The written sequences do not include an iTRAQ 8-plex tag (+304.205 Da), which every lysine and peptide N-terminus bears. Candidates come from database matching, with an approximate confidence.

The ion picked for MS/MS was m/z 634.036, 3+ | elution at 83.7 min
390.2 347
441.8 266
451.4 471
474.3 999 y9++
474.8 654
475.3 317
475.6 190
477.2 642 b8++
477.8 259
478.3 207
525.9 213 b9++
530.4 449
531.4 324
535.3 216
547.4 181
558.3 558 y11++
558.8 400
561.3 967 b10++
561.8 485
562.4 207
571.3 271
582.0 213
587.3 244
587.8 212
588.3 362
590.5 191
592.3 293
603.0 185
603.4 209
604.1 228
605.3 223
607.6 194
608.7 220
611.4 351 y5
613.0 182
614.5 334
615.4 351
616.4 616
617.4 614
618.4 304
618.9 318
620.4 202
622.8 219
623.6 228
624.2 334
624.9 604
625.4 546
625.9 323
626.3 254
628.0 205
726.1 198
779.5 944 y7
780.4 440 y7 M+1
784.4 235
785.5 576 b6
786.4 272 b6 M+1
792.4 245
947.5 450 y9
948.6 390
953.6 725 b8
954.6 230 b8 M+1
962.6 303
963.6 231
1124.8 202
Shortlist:
  VAAAPAPAPAPAPEPLR	90%
Mods: only the fixed ones | Formula: C80[13C]7H142N23[15N]O23 | Calculated mass: 1899.0885 Da | Intensity explained: 32% | From protein: Myosin light chain 4 (Myl4, P17209) | Species: Rattus norvegicus | Observed mass: 1899.086 Da | Stretches of unproven order: V1-A6, P7-A8, P11-A12, P13-R17

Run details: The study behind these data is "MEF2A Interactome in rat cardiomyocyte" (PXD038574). The sample is from Rattus norvegicus. Recorded for this sample: strain: Sprague Dawley; material: primary neonatal cardiomyocytes; treatment: anti-Flag immunoprecipitation; medium: DMEM/F12 with 10% fetal bovine serum; mixed conditions: 3 Flag-MEF2A transfected and 3 non-transfected control IPs. The protease here was trypsin. Tandem mass spectra were obtained on Orbitrap Fusion by means of CID fragmentation. Fragments were measured at unit resolution, so match them within 0.5 m/z.